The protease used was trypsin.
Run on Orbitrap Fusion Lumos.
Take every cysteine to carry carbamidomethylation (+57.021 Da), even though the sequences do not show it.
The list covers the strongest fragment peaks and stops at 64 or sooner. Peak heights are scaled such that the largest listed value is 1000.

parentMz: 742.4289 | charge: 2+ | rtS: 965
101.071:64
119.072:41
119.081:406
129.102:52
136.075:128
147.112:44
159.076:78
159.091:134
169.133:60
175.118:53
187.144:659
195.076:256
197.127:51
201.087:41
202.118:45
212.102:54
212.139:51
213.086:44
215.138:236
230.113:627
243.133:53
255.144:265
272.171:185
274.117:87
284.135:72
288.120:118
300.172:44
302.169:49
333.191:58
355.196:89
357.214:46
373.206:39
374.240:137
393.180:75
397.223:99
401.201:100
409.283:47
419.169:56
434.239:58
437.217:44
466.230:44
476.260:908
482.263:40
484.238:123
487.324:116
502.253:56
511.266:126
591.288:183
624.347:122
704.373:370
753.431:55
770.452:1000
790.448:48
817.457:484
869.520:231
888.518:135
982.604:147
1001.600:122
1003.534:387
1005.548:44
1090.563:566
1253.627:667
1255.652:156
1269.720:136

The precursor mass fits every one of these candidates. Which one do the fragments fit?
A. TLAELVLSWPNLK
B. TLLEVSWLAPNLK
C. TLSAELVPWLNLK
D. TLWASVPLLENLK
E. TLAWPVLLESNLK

Selected: C, TLSAELVPWLNLK. Matched b and y ions by option: 4 for A, 4 for B, 11 for C, 4 for D and 4 for E.

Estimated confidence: very strong
Peak identities: 129.10 (y1-H2O), 147.11 (y1), 159.09 (W immonium), 187.14 (a2), 197.13 (b2-H2O), 215.14 (b2), 288.12 (int SAE), 302.17 (b3), 355.20 (b4-H2O), 357.21 (y3-NH3), 373.21 (b4), 374.24 (y3), 397.22 (int PWL), 401.20 (int LSAE), 484.24 (b5-H2O), 487.32 (y4), 502.25 (b5), 511.27 (int PWLN), 624.35 (int PWLNL), 753.43 (y6-NH3), 770.45 (y6), 869.52 (y7), 982.60 (y8), 1269.72 (y11)